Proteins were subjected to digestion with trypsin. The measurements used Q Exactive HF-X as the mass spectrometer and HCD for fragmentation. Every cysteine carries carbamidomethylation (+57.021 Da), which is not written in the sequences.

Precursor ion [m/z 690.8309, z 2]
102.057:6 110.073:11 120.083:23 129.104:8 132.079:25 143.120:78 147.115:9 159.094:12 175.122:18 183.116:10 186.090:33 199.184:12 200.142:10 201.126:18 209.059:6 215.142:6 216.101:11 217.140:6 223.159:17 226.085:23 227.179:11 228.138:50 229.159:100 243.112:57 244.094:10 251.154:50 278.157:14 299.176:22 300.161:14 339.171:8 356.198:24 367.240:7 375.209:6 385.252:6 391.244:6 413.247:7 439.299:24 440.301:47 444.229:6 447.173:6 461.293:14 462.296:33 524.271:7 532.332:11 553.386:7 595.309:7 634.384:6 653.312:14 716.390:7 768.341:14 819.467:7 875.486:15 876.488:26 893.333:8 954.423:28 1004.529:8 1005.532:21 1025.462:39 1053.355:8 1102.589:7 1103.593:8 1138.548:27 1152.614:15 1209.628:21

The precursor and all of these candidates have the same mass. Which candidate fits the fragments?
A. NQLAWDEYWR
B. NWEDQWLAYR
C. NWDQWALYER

A. Matched b and y ions by option: 9 for A, 1 for B and 1 for C.

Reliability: confident, 99%
Assignments:
mz,ion
243.11,b2+
1025.46,y7+
954.42,y6+
1138.55,y8+
356.20,b3+
226.09,b2-NH3+
175.12,y1+
768.34,y5+
653.31,y4+
159.09,Imm-W
339.17,b3-NH3+
595.31,b5-H2O+
524.27,y3+
102.06,Imm-E